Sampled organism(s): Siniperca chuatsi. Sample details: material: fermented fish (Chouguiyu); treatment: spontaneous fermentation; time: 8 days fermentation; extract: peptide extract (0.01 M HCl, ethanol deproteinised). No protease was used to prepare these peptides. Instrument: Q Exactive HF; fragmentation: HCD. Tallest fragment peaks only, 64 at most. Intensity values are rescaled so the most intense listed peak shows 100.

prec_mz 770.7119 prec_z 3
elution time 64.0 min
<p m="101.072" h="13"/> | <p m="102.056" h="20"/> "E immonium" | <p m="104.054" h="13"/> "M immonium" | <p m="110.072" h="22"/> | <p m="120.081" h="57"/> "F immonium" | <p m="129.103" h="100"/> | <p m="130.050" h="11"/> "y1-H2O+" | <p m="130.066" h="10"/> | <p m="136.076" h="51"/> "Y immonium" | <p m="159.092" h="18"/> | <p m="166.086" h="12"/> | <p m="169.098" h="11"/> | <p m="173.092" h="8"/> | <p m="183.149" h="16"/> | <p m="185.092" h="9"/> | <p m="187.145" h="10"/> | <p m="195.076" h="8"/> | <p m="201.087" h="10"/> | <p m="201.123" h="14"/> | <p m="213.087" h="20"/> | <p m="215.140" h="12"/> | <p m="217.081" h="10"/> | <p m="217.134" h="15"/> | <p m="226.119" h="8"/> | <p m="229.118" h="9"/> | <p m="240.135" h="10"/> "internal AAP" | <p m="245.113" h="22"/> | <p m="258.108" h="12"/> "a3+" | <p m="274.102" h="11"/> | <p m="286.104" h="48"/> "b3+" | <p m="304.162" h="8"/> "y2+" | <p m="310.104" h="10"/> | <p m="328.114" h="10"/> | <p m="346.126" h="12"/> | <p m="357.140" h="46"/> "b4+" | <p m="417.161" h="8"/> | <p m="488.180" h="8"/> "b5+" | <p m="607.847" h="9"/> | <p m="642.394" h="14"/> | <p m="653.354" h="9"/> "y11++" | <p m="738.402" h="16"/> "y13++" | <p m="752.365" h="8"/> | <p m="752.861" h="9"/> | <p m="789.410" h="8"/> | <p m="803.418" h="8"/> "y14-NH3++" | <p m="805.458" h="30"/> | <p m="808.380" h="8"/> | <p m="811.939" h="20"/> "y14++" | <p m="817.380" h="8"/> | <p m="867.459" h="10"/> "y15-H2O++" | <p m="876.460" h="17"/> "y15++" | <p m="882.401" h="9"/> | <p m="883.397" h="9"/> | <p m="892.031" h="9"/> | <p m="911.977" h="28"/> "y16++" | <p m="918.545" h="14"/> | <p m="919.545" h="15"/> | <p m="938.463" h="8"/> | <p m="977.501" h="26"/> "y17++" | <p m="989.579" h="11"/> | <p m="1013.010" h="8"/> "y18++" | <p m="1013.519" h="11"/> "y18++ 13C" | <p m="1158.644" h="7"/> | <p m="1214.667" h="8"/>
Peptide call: (ac)-GDAAMAEFGLAAPYLRKSDRE, fairly confident, 90%
PTMs: acetylation on the N-terminus | Chemical formula: C100H156N28O33S | Theoretical neutral mass: 2309.1110 Da | Precursor mass error: +1.2 ppm | Bond coverage: 8 of 20 | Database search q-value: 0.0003 | Order not fixed by the main ion series: G1-A3, G9-L10, A11-D19, R20-E21